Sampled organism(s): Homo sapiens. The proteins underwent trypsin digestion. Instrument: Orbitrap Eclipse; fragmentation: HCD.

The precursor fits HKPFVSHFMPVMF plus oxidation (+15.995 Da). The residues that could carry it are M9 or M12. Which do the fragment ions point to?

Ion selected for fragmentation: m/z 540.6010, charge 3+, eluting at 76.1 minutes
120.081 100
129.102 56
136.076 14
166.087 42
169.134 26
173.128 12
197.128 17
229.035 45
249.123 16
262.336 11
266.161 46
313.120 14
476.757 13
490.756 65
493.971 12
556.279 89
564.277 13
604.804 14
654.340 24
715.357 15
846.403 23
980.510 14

Checked against b9++ at 556.279, b10++ at 604.804 and b11++ at 654.340: M12 fits, no fit for M9. M12 bears the modification, and the peptide is HKPFVSHFMPVM(ox)F.

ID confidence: very high
Fragment annotation:
120.081 immonium F
166.087 y1
169.134 int. PV-CO
197.128 int. PV
249.123 y2-CH4SO
266.161 b2
313.120 y2
490.756 b8++
556.279 b9++
604.804 b10++
654.340 b11++
715.357 int. PFVSHF
980.510 b8